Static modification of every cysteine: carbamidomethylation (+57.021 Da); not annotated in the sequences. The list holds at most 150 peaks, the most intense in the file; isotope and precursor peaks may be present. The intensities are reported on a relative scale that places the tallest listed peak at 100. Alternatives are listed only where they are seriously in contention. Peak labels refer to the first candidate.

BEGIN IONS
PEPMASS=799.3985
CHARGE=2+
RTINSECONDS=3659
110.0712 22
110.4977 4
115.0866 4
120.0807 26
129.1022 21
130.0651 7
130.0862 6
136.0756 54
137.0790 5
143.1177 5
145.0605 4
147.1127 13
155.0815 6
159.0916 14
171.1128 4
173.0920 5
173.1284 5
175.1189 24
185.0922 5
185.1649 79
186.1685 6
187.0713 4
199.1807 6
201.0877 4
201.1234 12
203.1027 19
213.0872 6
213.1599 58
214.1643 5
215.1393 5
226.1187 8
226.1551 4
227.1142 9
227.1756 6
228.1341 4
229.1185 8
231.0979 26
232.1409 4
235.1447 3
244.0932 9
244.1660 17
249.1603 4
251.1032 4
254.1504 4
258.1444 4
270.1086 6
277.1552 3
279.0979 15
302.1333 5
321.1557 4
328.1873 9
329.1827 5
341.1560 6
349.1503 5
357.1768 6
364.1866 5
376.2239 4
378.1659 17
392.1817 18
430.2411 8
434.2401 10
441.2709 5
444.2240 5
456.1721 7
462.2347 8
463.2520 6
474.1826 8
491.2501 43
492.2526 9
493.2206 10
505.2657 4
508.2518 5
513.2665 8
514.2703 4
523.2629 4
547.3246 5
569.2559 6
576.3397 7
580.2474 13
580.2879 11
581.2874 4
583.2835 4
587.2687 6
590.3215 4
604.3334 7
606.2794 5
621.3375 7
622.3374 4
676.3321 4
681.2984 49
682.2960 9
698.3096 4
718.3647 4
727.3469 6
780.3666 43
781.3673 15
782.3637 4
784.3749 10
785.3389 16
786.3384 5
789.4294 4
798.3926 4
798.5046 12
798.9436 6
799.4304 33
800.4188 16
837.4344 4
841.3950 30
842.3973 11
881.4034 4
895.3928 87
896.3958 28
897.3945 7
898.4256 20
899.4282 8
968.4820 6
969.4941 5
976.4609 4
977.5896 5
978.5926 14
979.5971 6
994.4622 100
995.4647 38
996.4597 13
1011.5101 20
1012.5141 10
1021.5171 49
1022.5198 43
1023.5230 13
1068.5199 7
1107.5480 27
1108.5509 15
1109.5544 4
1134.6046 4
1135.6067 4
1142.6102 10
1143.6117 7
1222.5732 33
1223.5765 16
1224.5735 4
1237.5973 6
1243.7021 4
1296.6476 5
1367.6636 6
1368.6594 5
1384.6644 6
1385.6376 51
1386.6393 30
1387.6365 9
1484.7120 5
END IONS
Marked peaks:
* 994.4622 = y9
* 895.3928 = y8
* 185.1649 = a2
* 213.1599 = b2
* 136.0756 = immonium Y
* 1385.6376 = y12
* 681.2984 = y6
* 491.2501 = b4
* 780.3666 = y7
* 995.4647 = y9+i
* 1222.5732 = y11
* 1386.6393 = y12+i
* 896.3958 = y8+i
* 1107.5480 = y10
* 175.1189 = y1
* 392.1817 = internal YDI
* 378.1659 = internal VYD
* 1223.5765 = y11+i
* 1108.5509 = y10+i
* 279.0979 = internal YD
* 781.3673 = y7+i
* 996.4597 = y9+2i
* 580.2474 = y5
* 201.1234 = internal VT
* 493.2206 = y4
* 682.2960 = y6+i
* 492.2526 = b4+i
* 1387.6365 = y12+2i
* 328.1873 = internal DIV
* 229.1185 = internal DI
* 604.3334 = b5
* 897.3945 = y8+2i
* 576.3397 = a5
* 186.1685 = a2+i
* 463.2520 = a4
* 173.1284 = internal VT-CO
* 137.0790 = immonium Y+i
* 214.1643 = b2+i
* 1484.7120 = y13
* 251.1032 = internal YD-CO
* 782.3637 = y7+2i
* 376.2239 = b3
* 1109.5544 = y10+2i
* 1224.5735 = y11+2i
* 145.0605 = internal SG
* 976.4609 = y9-H2O
Proposed peptides: {"IVYDIVDVTSGTCR": "99%"}
Modifications: only the fixed ones
Chemical formula: C68H112N18O24S
Calculated monoisotopic mass: 1596.7818 Da
Bonds covered: 11 of 13
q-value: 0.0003
Precursor neutral mass: 1596.782 Da

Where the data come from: Digestion enzyme: trypsin. These are HCD spectra acquired on Orbitrap Exploris 480.